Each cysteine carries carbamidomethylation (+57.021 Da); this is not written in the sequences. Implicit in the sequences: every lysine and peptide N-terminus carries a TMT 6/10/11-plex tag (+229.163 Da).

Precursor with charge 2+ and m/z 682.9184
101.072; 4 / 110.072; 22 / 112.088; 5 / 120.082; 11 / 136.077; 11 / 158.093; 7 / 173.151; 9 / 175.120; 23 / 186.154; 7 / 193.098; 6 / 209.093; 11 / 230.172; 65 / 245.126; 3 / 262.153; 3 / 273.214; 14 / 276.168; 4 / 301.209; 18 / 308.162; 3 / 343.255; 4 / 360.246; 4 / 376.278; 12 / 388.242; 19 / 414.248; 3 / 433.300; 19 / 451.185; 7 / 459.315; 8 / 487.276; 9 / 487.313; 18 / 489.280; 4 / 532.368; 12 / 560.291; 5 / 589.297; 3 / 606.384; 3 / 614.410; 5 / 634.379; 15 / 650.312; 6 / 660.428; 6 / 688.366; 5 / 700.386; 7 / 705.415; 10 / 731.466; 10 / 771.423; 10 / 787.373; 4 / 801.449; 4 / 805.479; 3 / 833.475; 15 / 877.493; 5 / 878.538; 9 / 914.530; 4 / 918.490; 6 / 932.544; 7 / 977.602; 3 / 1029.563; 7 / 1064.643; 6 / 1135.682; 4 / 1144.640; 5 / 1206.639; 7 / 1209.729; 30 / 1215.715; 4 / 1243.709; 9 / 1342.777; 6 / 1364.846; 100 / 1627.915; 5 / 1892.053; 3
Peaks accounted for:
- y1+ +K, 376.278
- y2+ +G, 433.300
- y3+ +V, 532.368
- y4+ +Q, 660.428
- y5+ +A, 731.466
- y6+ +F, 878.538
- y7+ +V, 977.602
- y8+ +S, 1064.643
- b1+ +A, 301.209
- b2+ +S, 388.242
- b3+ +V, 487.313
- b4+ +F, 634.379
- b5+ +A, 705.415
- b6+ +Q, 833.475
- b7+ +V, 932.544
- b7-H2O+, 914.530
- a1+, 273.214
- a2+, 360.246
- a3+, 459.315
- a4+, 606.384
- a6+, 805.479
- precursor+, 1364.846
- immonium Q, 101.072
- immonium F, 120.082
- whole tag, 230.172
Ranking:
- ASVFAQVGK 0.99
Mass error: -0.5 ppm
Intensity explained: 58%
Backbone bonds with an ion: 8 of 8
From protein: Catalase (katE1, Q0K737)
Location: 77-85
Species: Cupriavidus necator
Measured neutral mass: 1363.822 Da
Residues whose order the peaks leave open: none

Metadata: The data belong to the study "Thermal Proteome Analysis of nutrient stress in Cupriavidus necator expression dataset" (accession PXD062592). Source species: Cupriavidus necator H16. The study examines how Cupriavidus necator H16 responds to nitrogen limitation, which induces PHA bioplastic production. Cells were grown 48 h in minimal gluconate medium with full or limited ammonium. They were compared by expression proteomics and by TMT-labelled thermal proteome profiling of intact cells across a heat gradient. The peptides come from proteins digested with trypsin. The measurements were made on Q Exactive. Fragments with a clear isotope pattern were recalculated as singly charged ions.